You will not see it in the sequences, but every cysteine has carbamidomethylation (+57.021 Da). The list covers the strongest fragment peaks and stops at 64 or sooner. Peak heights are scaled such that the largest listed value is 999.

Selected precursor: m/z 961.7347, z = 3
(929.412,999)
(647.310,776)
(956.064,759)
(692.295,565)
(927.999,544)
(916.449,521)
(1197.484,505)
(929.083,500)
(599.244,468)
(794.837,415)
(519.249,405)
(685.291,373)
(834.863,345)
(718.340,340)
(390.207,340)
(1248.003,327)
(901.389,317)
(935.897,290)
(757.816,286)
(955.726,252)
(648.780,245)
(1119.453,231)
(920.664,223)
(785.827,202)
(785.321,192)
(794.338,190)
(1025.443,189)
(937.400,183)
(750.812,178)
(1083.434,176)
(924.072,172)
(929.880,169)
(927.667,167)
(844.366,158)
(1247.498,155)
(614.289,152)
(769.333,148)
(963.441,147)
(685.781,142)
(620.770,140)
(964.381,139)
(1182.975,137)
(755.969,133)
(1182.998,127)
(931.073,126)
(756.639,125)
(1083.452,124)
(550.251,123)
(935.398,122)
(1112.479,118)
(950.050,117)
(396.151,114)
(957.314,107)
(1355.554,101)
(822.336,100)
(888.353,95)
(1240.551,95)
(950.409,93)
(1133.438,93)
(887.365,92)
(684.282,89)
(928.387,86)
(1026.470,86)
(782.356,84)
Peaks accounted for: y3 (390.207), y4 (519.249), y5 (647.310), y6 (718.340), y8 (916.449), y9 (1083.452), y10 (1197.484), y10 2+ (599.244), y11 2+ (648.780), y12 2+ (692.295), y13 2+ (757.816), y14 2+ (822.336), y16 2+ (929.880), b10 (1025.443), b11 (1112.479), b12 (1240.551), b12 2+ (620.770), b13 2+ (685.291), b14 2+ (750.812), b15 2+ (794.338), b20 2+ (1083.434), b22 2+ (1182.975), b23 2+ (1247.498), y10-H3PO4 2+ (550.251), b7-H2O (684.282), b15-H2O 2+ (785.321), b16-H2O 2+ (834.863), b18-H3PO4 2+ (935.398), precursor-H3PO4 3+ (929.083), precursor-H2O 3+ (955.726), precursor-NH3 3+ (956.064), b15-H2O 2+ isotope (785.827), precursor-H3PO4 3+ isotope (929.412), b23 2+ isotope (1248.003)
Top hit: AETEEAAHSVSQEMSVNS[Phospho]PTAQESQR (near certain)
PTMs: phosphorylation on S18 | Formula: C111H180N35O51PS | Theoretical neutral mass: 2882.2026 Da | Precursor error: -7.0 ppm | Intensity explained: 68% | Cleavages seen: 13 of 25 | Protein: Zinc finger and BTB domain-containing protein 40 (ZBTB40, Q9NUA8) | Location: 173-198 | Neutral mass: 2882.182 Da

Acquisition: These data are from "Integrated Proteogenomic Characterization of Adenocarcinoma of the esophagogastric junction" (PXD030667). Species of origin: Homo sapiens. Cleavage enzyme: trypsin. Measurements were performed with autoflex as the instrument.